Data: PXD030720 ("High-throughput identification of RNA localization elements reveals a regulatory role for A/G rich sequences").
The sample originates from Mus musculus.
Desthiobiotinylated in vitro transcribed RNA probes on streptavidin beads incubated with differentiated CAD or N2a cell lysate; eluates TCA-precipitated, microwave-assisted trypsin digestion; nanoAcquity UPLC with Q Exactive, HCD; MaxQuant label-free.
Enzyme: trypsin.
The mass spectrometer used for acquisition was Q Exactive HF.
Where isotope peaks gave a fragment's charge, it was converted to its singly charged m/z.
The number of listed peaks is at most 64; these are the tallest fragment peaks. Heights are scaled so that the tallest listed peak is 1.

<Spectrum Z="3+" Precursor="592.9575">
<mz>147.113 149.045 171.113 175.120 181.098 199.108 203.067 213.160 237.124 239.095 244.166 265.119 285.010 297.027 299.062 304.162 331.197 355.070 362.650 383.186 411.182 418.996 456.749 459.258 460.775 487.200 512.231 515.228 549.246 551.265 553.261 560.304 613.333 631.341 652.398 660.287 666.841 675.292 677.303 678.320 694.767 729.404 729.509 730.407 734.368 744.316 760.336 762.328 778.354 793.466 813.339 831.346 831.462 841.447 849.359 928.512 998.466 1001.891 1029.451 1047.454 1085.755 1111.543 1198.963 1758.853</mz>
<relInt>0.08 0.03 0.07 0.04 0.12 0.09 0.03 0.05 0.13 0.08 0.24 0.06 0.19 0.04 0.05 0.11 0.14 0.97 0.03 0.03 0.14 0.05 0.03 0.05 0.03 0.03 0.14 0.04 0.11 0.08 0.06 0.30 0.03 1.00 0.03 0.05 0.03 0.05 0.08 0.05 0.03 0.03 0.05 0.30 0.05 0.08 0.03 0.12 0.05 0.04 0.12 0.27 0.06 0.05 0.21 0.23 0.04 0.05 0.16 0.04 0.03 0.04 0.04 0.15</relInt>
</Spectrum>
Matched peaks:
- 147.113: y1 +K
- 244.166: y2 +P
- 331.197: y3 +S
- 459.258: y4 +Q
- 560.304: y5 +T
- 631.341: y6 +A
- 730.407: y7 +V
- 831.462: y8 +T
- 928.512: y9 +P
- 411.182: b4
- 512.231: b5 +T
- 675.292: b6 +Y
- 762.328: b7 +S
- 849.359: b8 +S
- 1047.454: b10 +PT
- 613.333: y6-H2O
- 744.316: b7-H2O
- 831.346: b8-H2O
- 1029.451: b10-H2O
- 515.228: b10-H2O²⁺
- 383.186: a4
- 171.113: int VA
- 181.098: int PT-H2O
- 199.108: int PT
- 237.124: int TY-CO
- 265.119: int TY
Call: AAMHTYSSPTVATQSPK
P(correct): 99%
Elemental formula: C76H121N21O26S; Precursor error: -0.3 ppm; Share of listed intensity explained: 58%; Cleavages seen: 13 of 16; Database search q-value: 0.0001; From protein: Probable ATP-dependent RNA helicase DDX20 (Ddx20, Q9JJY4); Residues: 458-474; Taxon: Mus musculus